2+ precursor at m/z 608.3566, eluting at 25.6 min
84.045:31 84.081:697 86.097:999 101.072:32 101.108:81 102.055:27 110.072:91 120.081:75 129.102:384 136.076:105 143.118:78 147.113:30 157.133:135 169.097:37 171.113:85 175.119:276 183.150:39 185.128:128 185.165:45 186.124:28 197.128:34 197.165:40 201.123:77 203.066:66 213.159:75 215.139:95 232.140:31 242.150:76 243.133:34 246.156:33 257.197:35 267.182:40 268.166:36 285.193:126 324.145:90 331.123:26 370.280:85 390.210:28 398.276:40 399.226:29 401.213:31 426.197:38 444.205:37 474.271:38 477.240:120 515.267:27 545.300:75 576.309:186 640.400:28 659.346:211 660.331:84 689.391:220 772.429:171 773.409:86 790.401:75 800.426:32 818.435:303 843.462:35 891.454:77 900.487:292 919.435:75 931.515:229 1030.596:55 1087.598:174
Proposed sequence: KGVLEIVSGASR
Probability: 99%
Alternative assignments: n/a
Modifications: none | Chemical formula: C52H94N16O17 | Calculated mass: 1214.6983 Da | Share of listed intensity explained: 59% | Bond coverage: 9 of 11 | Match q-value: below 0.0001 | Residues the ladder does not order: G9-S11
Matched peaks: imm. E-H2O at 84.045; imm. K-NH3 at 84.081; imm. L/I at 86.097; a1 at 101.108; imm. E at 102.055; b2-NH3 at 169.097; y1 at 175.119; internal VL-CO at 185.165; b2 at 186.124; internal VL at 213.159; internal LE-CO at 215.139; internal LE at 243.133; a3 at 257.197; b3-H2O at 267.182; b3-NH3 at 268.166; b3 at 285.193; a4 at 370.280; y4 at 390.210; b4 at 398.276; internal GVLE at 399.226; y8-NH3^2 at 401.213; y5 at 477.240; y6 at 576.309; b6 at 640.400; y7 at 689.391; y8-H2O at 800.426; y8 at 818.435; y9 at 931.515; y10 at 1030.596; y11 at 1087.598

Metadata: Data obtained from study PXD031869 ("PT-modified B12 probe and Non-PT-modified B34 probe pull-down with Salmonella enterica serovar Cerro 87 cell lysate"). The sample material stems from Salmonella enterica subsp. enterica serovar Cerro. Conditions of this sample: strain: Cerro 87; material: cell lysate pull-down; medium: LB; treatment: PT-modified DNA probe B12 pull-down. The proteins had been digested by trypsin. Mass spectrometer used: Q Exactive.